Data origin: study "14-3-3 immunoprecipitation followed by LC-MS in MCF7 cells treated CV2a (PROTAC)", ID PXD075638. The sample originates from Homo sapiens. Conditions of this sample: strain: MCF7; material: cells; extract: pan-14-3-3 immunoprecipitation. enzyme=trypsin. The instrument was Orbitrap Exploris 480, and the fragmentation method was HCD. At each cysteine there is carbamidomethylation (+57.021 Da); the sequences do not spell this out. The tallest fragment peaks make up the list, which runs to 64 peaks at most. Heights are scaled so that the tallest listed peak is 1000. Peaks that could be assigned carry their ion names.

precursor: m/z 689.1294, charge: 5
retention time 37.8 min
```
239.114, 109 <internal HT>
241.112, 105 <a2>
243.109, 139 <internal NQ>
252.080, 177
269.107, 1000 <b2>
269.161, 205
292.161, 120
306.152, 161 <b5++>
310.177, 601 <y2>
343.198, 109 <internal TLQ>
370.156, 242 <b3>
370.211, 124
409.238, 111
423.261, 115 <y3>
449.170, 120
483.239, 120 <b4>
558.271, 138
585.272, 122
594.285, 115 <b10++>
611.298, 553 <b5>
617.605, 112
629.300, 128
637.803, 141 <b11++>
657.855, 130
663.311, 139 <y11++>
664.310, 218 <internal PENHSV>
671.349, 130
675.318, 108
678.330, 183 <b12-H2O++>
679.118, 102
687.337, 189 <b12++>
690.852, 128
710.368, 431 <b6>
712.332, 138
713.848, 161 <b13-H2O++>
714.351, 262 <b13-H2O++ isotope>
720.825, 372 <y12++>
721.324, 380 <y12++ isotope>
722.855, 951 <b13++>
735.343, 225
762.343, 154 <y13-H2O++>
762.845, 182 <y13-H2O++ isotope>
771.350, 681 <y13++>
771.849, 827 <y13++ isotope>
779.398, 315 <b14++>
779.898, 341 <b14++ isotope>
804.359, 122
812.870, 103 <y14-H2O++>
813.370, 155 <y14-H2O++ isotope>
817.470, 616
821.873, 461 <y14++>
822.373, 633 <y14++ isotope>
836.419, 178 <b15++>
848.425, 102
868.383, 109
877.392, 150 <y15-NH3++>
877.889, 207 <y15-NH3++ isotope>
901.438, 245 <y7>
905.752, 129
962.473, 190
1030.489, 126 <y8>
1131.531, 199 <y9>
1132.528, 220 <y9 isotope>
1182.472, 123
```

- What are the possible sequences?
  MHTLQVPENHSVALNQTTN[Deamidated]GHTESNNYIYK
Chance of being right: 0.98
Not ruled out: none close